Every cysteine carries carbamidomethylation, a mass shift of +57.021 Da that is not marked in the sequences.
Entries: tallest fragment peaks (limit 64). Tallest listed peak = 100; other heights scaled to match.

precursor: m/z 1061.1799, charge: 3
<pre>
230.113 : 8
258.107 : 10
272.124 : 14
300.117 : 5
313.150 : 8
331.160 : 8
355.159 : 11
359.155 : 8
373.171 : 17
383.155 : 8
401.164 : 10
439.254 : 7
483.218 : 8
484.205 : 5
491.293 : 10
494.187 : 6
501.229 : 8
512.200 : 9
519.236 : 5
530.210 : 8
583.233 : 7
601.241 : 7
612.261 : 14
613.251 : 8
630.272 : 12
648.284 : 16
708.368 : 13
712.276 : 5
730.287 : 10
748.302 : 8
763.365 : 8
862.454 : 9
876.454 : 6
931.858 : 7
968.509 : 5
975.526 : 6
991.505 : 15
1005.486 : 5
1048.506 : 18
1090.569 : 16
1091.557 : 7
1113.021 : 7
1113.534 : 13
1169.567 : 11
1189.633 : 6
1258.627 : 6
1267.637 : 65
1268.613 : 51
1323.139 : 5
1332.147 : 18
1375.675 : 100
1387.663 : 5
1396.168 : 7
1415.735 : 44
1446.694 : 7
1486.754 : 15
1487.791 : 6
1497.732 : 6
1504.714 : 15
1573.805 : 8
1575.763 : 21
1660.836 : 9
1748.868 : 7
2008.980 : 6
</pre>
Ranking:
1. STTTQEPVLESSSSSSSAPEVVEEEISKTR, 0.99
Modifications: none; Elemental formula: C130H217N35O57; Monoisotopic mass: 3180.5158 Da; Share of listed intensity explained: 53%; Backbone bonds with an ion: 17 of 29; Measured neutral mass: 3180.518 Da; Peptide ends: one end was not made by the enzyme; Residues the ladder does not order: S1-T3, P7-V8, P19-E20, E24-I26, S27-R30
Interpreted peaks:
ion	m/z
int(TQ)	230.113
int(QE)	258.107
b3-H2O	272.124
int(TTQ-H2O)	313.150
int(TTQ)	331.160
int(QEP)	355.159
int(TQE)	359.155
b4-H2O	373.171
int(EPVL)	439.254
y4	491.293
b5-H2O	501.229
b5	519.236
b6-H2O	630.272
b6	648.284
y12^2+	708.368
y7	862.454
y8	991.505
y20^2+	1048.506
y9	1090.569
y21^2+	1113.021
y22^2+	1169.567
y10	1189.633
y24-H2O^2+	1258.627
y24^2+	1267.637
y25-H2O^2+	1323.139
y25^2+	1332.147
y26-NH3^2+	1387.663
y26^2+	1396.168
y12	1415.735
y27^2+	1446.694
y13	1486.754
y14	1573.805
y15	1660.836
y19	2008.980

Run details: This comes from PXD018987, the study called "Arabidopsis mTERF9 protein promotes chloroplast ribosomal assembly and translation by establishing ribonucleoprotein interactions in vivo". Taxon: Arabidopsis thaliana. Proteins were cut into peptides with trypsin. The peptides were measured on Q Exactive.